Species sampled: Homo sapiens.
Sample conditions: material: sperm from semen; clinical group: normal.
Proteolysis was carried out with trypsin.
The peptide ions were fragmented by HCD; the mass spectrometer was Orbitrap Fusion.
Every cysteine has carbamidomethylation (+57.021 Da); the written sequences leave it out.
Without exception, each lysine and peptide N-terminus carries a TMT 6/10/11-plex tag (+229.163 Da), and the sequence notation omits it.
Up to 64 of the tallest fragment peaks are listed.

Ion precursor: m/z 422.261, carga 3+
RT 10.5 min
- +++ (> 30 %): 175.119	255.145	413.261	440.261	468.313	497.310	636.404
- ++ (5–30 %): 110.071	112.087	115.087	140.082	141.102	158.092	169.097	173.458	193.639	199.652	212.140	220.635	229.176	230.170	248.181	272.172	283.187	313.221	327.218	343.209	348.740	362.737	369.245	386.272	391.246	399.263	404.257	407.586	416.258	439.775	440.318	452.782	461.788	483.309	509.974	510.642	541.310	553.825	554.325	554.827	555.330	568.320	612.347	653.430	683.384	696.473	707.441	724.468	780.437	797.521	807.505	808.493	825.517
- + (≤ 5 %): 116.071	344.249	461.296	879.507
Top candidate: RVPAATPAPR (99%)
Elemental formula: C53[13C]4H98N17[15N]O14 | Protein match: CMT1A duplicated region transcript 15 protein (CDRT15, Q96T59) | Position in protein: 150-159 | Species: Homo sapiens | Precursor neutral mass: 1263.761 Da | Stretches of unproven order: none
Assignments:
imm R-NH3: 112.087
internal PA-CO: 141.102
y1-NH3: 158.092
internal PA: 169.097
y1: 175.119
b1^2: 193.639
y4^2: 220.635
cleaved tag: 230.170
y2-NH3: 255.145
y2: 272.172
b3-NH3^2: 283.187
b4^2: 327.218
y3: 343.209
b5^2: 362.737
b1: 386.272
b6-H2O^2: 404.257
b6^2: 413.261
precursor-H2O^3: 416.258
y4: 440.261
b7-H2O^2: 452.782
b7^2: 461.788
b2-NH3: 468.313
b8^2: 497.310
y5: 541.310
y6: 612.347
b4-NH3: 636.404
b4: 653.430
y7: 683.384
a5: 696.473
b5-NH3: 707.441
b5: 724.468
y8: 780.437
a6: 797.521
b6-H2O: 807.505
b6-NH3: 808.493
b6: 825.517
y9: 879.507